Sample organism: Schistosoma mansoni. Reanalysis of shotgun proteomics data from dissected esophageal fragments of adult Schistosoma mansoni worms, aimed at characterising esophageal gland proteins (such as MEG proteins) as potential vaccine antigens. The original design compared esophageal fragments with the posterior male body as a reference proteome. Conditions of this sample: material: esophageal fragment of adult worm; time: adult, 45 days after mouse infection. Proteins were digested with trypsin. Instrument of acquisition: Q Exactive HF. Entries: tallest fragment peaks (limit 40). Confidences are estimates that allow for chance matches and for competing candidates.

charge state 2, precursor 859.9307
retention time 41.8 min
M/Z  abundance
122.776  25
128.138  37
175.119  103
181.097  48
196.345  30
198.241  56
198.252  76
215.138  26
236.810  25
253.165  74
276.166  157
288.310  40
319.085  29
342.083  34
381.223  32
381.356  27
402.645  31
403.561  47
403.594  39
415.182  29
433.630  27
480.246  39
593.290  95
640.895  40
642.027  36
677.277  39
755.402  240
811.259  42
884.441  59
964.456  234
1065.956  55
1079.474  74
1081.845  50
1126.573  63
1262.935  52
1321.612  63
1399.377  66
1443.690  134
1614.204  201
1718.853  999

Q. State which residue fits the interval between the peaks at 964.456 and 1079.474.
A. The residue matching the gap of 115.018 is aspartate (D), residue mass 115.027.

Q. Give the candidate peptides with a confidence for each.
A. {"IRQLEDELESTETR": "near certain"}

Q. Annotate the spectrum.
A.
175.12: y_1
253.17: b_2-NH3
276.17: y_2
381.22: b_3-NH3
593.29: y_5
755.40: b_6
884.44: b_7
964.46: y_8
1079.47: y_9
1126.57: b_9
1321.61: y_11
1443.69: b_12
1718.85: p

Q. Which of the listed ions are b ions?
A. b6, b7, b9 and b12.

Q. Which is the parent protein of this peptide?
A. Tropomyosin-2 (P42638), residues 92 to 105 (other genes whose proteins hold it: 6).